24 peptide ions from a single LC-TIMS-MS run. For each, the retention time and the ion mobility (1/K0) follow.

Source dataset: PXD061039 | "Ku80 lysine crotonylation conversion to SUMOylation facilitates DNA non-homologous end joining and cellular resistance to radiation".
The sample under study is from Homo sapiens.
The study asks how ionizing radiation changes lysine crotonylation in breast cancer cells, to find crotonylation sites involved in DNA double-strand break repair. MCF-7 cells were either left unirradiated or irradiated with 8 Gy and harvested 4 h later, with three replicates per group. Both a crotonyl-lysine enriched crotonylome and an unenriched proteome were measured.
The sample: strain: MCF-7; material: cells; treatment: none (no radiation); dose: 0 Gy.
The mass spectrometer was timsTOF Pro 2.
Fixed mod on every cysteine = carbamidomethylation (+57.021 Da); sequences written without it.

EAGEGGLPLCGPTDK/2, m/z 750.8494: 26.1 min, 1/K0 1.019
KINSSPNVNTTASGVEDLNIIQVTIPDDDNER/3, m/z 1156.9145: 63.0 min, 1/K0 1.093
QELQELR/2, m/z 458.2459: 31.2 min, 1/K0 0.817
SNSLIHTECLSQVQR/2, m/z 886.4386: 22.8 min, 1/K0 1.108
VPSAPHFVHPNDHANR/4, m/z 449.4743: 7.5 min, 1/K0 0.782
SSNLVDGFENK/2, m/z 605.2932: 23.4 min, 1/K0 0.910
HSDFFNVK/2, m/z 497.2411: 14.8 min, 1/K0 0.872
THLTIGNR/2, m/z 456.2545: 3.2 min, 1/K0 0.811
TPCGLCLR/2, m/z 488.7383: 16.7 min, 1/K0 0.848
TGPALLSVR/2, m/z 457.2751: 26.1 min, 1/K0 0.815
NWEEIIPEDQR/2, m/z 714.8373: 41.8 min, 1/K0 0.990
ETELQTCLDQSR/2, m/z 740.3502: 20.7 min, 1/K0 1.017
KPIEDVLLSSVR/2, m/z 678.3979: 41.3 min, 1/K0 1.005
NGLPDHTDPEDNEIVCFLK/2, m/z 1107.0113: 55.1 min, 1/K0 1.229
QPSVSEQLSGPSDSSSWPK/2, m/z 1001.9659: 33.4 min, 1/K0 1.153
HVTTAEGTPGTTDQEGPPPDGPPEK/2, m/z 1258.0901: 11.8 min, 1/K0 1.237
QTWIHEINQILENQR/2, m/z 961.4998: 60.7 min, 1/K0 1.172
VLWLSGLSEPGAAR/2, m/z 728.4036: 57.7 min, 1/K0 1.016
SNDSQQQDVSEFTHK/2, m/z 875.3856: 9.2 min, 1/K0 1.085
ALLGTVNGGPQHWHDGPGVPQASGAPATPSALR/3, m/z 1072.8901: 42.5 min, 1/K0 1.116
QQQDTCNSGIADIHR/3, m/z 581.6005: 8.7 min, 1/K0 0.874
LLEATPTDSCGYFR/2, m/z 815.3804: 38.4 min, 1/K0 1.069
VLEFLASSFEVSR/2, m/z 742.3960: 67.4 min, 1/K0 1.030
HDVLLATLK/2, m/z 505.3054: 24.1 min, 1/K0 0.905